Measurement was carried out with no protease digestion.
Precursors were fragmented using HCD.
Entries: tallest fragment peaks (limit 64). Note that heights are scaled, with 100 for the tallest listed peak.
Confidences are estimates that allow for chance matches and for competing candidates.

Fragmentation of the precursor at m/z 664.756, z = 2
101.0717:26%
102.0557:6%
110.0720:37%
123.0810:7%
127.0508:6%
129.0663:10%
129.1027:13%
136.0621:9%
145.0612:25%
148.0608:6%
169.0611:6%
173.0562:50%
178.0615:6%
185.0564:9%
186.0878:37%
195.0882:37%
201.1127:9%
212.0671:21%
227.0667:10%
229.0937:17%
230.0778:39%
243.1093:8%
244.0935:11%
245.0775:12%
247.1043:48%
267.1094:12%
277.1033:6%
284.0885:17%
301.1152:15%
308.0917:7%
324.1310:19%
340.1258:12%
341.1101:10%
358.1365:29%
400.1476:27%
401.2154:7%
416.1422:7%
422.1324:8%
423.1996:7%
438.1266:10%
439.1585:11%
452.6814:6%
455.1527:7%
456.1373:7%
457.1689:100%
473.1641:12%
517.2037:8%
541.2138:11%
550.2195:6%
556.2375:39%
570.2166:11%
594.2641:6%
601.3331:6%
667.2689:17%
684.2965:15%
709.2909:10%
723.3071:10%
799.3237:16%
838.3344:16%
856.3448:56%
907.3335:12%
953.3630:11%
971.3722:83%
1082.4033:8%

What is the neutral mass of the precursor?
From (m/z − 1.00728) × 2 we get 1327.497 Da.

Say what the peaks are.
y3+ +HED	400.1476
y4+ +G	457.1689
y5+ +V	556.2375
y6+ +Q	684.2965
y7+ +D	799.3237
y8+ +G	856.3448
y9+ +D	971.3722
y10++ +Q	550.2195
b2+ +DG	173.0562
b3+ +G	230.0778
b4+ +Q	358.1365
b5+ +D	473.1641
y2-H2O+	245.0775
y4-H2O+	439.1585
y6-NH3+	667.2689
y8-H2O+	838.3344
y9-H2O+	953.3630
y10-NH3+	1082.4033
y10-H2O++	541.2138
y11-NH3++	570.2166
b3-H2O+	212.0671
b4-H2O+	340.1258
b4-NH3+	341.1101
b5-H2O+	455.1527
b5-NH3+	456.1373
a2+	145.0612
int. GQ	186.0878
int. GH	195.0882
int. GGQ	243.1093
int. QD	244.0935
int. HE	267.1094
int. GQD	301.1152
int. GHE	324.1310
int. QDGD	416.1422
int. VGHE	423.1996
Imm-Q	101.0717
Imm-E	102.0557
Imm-H	110.0720

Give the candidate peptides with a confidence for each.
DGGQDGDQVGHED
Reliability: 0.99

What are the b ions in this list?
b2, b3, b4 and b5.

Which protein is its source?
Proenkephalin-B (Pdyn, O35417), residues 185 to 197.

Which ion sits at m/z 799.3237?
The ion y7+ gives the peak at m/z 799.3237; it corresponds to the last 7 residues (DQVGHED), charge 1+.